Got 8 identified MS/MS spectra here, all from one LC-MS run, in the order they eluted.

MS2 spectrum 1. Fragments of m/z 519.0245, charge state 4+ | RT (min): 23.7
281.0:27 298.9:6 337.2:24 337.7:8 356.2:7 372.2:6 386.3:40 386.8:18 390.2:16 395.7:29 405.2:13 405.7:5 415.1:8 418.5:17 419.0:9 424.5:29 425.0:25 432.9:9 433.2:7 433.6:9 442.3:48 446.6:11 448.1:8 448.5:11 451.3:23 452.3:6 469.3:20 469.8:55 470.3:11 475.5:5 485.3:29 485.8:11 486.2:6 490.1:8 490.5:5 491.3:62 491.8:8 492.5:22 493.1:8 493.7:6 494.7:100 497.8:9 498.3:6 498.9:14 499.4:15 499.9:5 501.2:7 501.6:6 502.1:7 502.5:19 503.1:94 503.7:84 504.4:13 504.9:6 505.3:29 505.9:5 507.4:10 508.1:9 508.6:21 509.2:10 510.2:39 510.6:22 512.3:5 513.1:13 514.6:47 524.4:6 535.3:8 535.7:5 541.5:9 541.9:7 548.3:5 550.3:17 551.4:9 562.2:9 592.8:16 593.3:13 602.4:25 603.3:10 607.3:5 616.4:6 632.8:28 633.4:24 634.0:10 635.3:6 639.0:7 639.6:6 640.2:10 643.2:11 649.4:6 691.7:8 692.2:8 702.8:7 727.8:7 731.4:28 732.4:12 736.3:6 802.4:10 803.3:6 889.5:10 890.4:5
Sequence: [TMTpro]-RPDSTWHSAEVIQSR (99%)
Protein match: Histone acetyltransferase KAT8 (KAT8, Q9H7Z6)
Peak labels: 390.2 = y3 | 503.1 = y4 | 602.4 = y5 | 731.4 = y6 | 802.4 = y7 | 889.5 = y8 | 592.8 = b7^2+ | 736.3 = b10^2+ | 491.3 = b10^3+ | 514.6 = p-H2O^4+ | 603.3 = y5 iso1 | 732.4 = y6 iso1 | 803.3 = y7 iso1 | 890.4 = y8 iso1

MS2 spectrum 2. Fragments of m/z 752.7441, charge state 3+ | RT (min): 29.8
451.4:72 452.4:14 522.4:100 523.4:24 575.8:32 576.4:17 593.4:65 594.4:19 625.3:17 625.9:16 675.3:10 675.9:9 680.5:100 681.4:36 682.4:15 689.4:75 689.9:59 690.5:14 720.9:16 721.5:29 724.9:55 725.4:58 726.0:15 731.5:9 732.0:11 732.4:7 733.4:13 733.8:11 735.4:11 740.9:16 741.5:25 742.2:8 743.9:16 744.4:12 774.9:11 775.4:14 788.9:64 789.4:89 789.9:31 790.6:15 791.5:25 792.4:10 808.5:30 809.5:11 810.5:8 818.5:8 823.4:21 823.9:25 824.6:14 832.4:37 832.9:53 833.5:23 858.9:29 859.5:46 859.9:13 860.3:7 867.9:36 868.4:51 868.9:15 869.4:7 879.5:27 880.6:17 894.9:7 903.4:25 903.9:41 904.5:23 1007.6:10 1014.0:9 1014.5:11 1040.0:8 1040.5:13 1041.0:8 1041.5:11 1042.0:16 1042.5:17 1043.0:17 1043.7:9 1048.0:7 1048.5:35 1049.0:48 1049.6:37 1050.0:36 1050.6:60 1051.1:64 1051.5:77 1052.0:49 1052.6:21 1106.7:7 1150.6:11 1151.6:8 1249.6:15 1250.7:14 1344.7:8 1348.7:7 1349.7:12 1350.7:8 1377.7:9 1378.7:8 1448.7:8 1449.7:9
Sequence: [TMTpro]-SRWETGEVQAQSAAK[TMTpro] (99%)
Protein match: Lymphocyte-specific protein 1 (LSP1, P33241)
Peak labels: 451.4 = y1 | 522.4 = y2 | 593.4 = y3 | 680.5 = y4 | 808.5 = y5 | 879.5 = y6 | 1007.6 = y7 | 1106.7 = y8 | 1150.6 = b7 | 575.8 = b7^2+ | 1249.6 = b8 | 625.3 = b8^2+ | 1377.7 = b9 | 689.4 = b9^2+ | 1448.7 = b10 | 724.9 = b10^2+ | 789.4 = b11^2+ | 832.9 = b12^2+ | 868.4 = b13^2+ | 903.9 = b14^2+ | 791.5 = y5-NH3 | 452.4 = y1 iso1 | 523.4 = y2 iso1 | 594.4 = y3 iso1 | 681.4 = y4 iso1 | 792.4 = y5-NH3 iso1 | 809.5 = y5 iso1 | 880.6 = y6 iso1 | 1151.6 = b7 iso1 | 1250.7 = b8 iso1 | 1378.7 = b9 iso1 | 1449.7 = b10 iso1

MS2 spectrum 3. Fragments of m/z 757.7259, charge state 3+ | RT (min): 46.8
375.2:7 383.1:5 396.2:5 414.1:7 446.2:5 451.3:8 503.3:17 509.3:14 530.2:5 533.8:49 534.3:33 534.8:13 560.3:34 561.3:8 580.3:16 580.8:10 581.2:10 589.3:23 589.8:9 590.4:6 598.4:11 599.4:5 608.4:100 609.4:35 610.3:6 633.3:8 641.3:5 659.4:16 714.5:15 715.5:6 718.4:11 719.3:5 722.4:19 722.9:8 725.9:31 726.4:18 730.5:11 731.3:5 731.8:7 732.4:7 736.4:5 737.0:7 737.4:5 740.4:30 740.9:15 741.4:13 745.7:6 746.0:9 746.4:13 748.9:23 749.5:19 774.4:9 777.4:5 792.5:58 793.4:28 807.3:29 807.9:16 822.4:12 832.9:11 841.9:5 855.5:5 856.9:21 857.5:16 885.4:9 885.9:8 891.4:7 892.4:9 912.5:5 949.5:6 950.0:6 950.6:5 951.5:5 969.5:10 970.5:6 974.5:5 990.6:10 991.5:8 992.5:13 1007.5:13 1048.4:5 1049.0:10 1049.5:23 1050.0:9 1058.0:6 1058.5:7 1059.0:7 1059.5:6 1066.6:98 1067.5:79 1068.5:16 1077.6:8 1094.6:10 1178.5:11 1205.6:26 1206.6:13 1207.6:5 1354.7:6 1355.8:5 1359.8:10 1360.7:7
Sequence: [TMTpro]-GFVPSPTSQPGGHESLVDR (99%)
Protein match: Valine--tRNA ligase (VARS1, P26640)
Peak labels: 589.3 = y5 | 718.4 = y6 | 855.5 = y7 | 912.5 = y8 | 969.5 = y9 | 1066.6 = y10 | 533.8 = y10^2+ | 641.3 = y12^2+ | 740.4 = y14^2+ | 509.3 = b2 | 608.4 = b3 | 792.5 = b5 | 990.6 = b7 | 1077.6 = b8 | 1205.6 = b9 | 1359.8 = b11 | 777.4 = b13^2+ | 841.9 = b14^2+ | 885.4 = b15^2+ | 1049.0 = b18^2+ | 580.3 = a3 | 832.9 = y16^2+ or b14-H2O^2+ | 609.4 = b3 iso1 | 719.3 = y6 iso1 | 793.4 = b5 iso1 | 970.5 = y9 iso1 | 1067.5 = y10 iso1 | 1206.6 = b9 iso1 | 1360.7 = b11 iso1

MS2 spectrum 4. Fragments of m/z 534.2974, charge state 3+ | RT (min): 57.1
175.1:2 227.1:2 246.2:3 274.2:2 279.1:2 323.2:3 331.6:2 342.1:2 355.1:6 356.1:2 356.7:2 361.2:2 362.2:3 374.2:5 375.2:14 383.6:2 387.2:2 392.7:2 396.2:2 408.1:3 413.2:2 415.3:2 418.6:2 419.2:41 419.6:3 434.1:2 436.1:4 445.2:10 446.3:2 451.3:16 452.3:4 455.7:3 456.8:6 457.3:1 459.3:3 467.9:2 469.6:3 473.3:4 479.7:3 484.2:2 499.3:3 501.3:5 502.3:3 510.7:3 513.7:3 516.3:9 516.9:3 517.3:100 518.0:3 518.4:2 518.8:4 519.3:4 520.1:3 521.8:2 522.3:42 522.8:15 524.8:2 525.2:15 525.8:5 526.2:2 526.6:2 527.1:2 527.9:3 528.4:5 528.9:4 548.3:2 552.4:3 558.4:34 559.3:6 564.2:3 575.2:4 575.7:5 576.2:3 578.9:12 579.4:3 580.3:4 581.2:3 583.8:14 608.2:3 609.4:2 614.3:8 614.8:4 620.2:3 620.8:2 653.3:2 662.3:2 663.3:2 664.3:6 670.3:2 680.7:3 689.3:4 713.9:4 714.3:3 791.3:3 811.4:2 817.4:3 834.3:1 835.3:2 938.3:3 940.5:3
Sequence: [TMTpro]-GPVPEQMLAQAR (98%)
Protein match: Tubulin epsilon and delta complex protein 1 (TEDC1, Q86SX3)
Peak labels: 175.1 = y1 | 246.2 = y2 | 374.2 = y3 | 445.2 = y4 | 689.3 = y6 | 817.4 = y7 | 362.2 = b1 | 459.3 = b2 | 578.9 = b8^2+ | 522.3 = y9^2+ or b7^2+ | 558.4 = y5 or b3 | 446.3 = y4 iso1

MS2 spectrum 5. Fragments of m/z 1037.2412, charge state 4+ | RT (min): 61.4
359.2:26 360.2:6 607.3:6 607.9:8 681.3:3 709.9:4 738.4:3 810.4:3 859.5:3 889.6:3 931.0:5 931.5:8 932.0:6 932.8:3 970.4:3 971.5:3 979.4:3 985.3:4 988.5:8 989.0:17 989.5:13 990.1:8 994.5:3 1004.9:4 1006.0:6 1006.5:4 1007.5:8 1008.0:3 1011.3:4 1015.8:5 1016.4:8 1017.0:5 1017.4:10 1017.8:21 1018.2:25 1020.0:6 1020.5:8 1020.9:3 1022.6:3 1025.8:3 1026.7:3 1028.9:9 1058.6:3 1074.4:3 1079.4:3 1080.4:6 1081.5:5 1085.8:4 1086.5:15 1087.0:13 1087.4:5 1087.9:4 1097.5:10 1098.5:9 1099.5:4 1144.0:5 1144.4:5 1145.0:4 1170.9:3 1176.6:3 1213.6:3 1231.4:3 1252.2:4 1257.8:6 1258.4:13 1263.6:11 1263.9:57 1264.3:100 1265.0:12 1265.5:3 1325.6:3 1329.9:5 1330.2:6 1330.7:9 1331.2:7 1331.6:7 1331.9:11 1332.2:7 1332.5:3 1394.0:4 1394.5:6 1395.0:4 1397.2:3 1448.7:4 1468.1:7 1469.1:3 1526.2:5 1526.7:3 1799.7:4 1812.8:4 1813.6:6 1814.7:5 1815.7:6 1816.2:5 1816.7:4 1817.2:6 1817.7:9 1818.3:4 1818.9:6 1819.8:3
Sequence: [TMTpro]-GRPASLAGAQFGGSGLEDRPSSGSWGSGDQSSSSFDPSR (90%)
Protein match: Transcription factor E2-alpha (TCF3, P15923)
Peak labels: 359.2 = y3 | 1097.5 = y10 | 1008.0 = y20^2+ | 1086.5 = y21^2+ | 1264.3 = y24^2+ | 1213.6 = b10 | 989.0 = b18^2+ | 1017.4 = b29^3+ | 1263.6 = b36^3+ | 1079.4 = y10-H2O | 1812.8 = y18-H2O | 360.2 = y3 iso1 | 1098.5 = y10 iso1

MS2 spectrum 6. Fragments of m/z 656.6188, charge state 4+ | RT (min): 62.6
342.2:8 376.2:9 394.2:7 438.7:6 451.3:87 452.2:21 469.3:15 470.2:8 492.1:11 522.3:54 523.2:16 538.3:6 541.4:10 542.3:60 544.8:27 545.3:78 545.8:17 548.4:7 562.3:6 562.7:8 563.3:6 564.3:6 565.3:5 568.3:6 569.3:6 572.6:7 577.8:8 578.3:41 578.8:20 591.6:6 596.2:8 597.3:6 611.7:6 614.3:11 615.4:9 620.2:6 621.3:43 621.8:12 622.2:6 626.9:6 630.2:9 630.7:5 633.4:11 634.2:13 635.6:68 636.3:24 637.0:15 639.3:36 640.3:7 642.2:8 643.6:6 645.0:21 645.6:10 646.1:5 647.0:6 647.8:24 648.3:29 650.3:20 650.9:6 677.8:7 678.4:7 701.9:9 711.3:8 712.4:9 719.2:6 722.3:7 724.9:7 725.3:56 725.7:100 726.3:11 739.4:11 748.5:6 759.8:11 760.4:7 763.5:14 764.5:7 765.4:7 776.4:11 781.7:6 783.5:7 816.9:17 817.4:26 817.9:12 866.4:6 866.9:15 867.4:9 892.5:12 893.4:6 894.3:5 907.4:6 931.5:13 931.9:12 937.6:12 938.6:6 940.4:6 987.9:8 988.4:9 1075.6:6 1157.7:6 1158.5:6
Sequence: [TMTpro]-DVDAAYM[Oxidation]NK[TMTpro]VELQAK[TMTpro] (85%); [TMTpro]-DVDSAYMNK[TMTpro]VELQAK[TMTpro] (5%)
More than one sequence is compatible with the scan.
Peak labels for the leading candidate: 451.3 = y1 | 522.3 = y2 | 650.3 = y3 | 763.5 = y4 | 892.5 = y5 | 712.4 = y7^2+ | 634.2 = b3 | 776.4 = b5 | 817.4 = b9^2+ | 866.9 = b10^2+ | 931.5 = b11^2+ | 633.4 = y3-NH3 | 452.2 = y1 iso1 | 523.2 = y2 iso1 | 764.5 = y4 iso1 | 893.4 = y5 iso1

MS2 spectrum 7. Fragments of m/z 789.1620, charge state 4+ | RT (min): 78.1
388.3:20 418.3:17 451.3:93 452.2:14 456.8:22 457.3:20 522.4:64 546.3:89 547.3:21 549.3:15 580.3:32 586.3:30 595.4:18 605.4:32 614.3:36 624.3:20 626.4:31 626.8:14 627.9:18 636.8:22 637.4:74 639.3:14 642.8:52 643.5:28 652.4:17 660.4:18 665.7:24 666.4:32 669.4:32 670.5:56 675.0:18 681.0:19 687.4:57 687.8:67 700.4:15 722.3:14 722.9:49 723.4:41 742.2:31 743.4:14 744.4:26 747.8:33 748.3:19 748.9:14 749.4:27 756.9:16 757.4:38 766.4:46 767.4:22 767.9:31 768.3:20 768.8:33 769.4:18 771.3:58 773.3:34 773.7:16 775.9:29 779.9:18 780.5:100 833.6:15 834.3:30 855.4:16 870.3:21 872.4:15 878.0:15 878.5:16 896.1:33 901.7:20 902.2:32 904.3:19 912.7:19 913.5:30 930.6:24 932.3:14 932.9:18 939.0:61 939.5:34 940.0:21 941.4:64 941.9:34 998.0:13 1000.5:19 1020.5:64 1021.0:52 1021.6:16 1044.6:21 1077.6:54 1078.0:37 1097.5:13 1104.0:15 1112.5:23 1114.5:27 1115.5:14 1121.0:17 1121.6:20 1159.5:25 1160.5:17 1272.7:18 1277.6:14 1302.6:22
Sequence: [TMTpro]-LQPTWNDLGDK[TMTpro]YNSM[Oxidation]EDAK[TMTpro] (99%)
Protein match: Thioredoxin domain-containing protein 5 (TXNDC5, Q8NBS9)
Peak labels: 451.3 = y1 | 522.4 = y2 | 637.4 = y3 | 766.4 = y4 | 1000.5 = y6 | 1114.5 = y7 | 1277.6 = y8 | 855.4 = y9^2+ | 941.4 = y11^2+ | 998.0 = y12^2+ | 742.2 = y14^3+ | 418.3 = b1 | 546.3 = b2 | 643.5 = b3 | 744.4 = b4 | 1044.6 = b6 | 1159.5 = b7 | 1272.7 = b8 | 722.9 = b10^2+ | 939.0 = b11^2+ | 1020.5 = b12^2+ | 1077.6 = b13^2+ | 1121.6 = b14^2+ | 749.4 = y4-NH3 | 1097.5 = y7-NH3 | 452.2 = y1 iso1 | 547.3 = b2 iso1 | 767.4 = y4 iso1 | 1115.5 = y7 iso1 | 1160.5 = b7 iso1

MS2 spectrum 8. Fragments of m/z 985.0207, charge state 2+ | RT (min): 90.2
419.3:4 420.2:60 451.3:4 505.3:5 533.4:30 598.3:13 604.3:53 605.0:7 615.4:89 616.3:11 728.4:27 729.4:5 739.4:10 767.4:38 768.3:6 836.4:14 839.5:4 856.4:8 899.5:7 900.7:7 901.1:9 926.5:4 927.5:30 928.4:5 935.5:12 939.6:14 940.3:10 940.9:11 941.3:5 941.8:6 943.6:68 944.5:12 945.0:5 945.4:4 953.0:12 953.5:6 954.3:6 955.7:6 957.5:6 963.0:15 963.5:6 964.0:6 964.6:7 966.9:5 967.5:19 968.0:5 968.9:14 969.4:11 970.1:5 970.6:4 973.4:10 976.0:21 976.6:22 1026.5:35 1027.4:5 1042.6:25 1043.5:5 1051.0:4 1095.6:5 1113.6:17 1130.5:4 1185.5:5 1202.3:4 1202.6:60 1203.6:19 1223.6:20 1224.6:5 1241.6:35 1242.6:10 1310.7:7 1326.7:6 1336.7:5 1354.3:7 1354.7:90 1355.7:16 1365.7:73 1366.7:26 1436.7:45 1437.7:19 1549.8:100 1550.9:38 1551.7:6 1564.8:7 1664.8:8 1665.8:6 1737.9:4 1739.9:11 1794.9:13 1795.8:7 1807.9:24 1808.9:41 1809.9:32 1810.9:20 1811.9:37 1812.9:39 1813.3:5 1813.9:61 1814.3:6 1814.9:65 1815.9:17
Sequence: [TMTpro]-DLAYC[Carbamidomethyl]VSQLPLTER (99%)
Protein match: Condensin complex subunit 1 (NCAPD2, Q15021)
Peak labels: 615.4 = y5 | 728.4 = y6 | 856.4 = y7 | 943.6 = y8 | 1042.6 = y9 | 1202.6 = y10 | 1365.7 = y11 | 1436.7 = y12 | 1549.8 = y13 | 420.2 = b1 | 533.4 = b2 | 604.3 = b3 | 767.4 = b4 | 927.5 = b5 | 1026.5 = b6 | 1113.6 = b7 | 1241.6 = b8 | 1354.7 = b9 | 1564.8 = b11 | 1794.9 = b13 | 598.3 = y5-NH3 | 839.5 = y7-NH3 | 926.5 = y8-NH3 | 1095.6 = b7-H2O | 1223.6 = b8-H2O | 1336.7 = b9-H2O | 505.3 = a2 | 739.4 = a4 | 899.5 = a5 | 1326.7 = a9 | 976.0 = p-H2O^2+ | 616.3 = y5 iso1 | 729.4 = y6 iso1 | 768.3 = b4 iso1 | 928.4 = b5 iso1 | 944.5 = y8 iso1 | 1027.4 = b6 iso1 | 1043.5 = y9 iso1 | 1203.6 = y10 iso1 | 1242.6 = b8 iso1 | 1355.7 = b9 iso1 | 1366.7 = y11 iso1 | 1437.7 = y12 iso1 | 1550.9 = y13 iso1 | 1795.8 = b13 iso1

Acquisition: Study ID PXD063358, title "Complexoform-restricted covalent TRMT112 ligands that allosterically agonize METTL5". Sampled organism(s): Homo sapiens. Ramos cells treated with competitors (50 µM, 3 h) then alkyne probes (10 µM, 1 h); lysate click-conjugated to biotin-azide, streptavidin-enriched, on-bead trypsin digest, TMT labelled, fractionated; C18 nanoLC, Orbitrap MS3-based TMT quantification. The sample: strain: Ramos; material: cells; extract: streptavidin enrichment of probe-labelled proteins (protein-directed ABPP); method: TMT multiplex, MS3, Orbitrap; multiplexed conditions: DMSO or competitors FWG-1A, FWG-1B, FWG-2A, FWG-2B (50 µM, 3 h) followed by alkyne probes FWG-3A, FWG-3B, FWG-4A, FWG-4B (10 µM, 1 h); fraction: 07. Proteins were proteolysed with trypsin. The data were collected using CID fragmentation. Expect fragment mass errors of up to 0.5 m/z.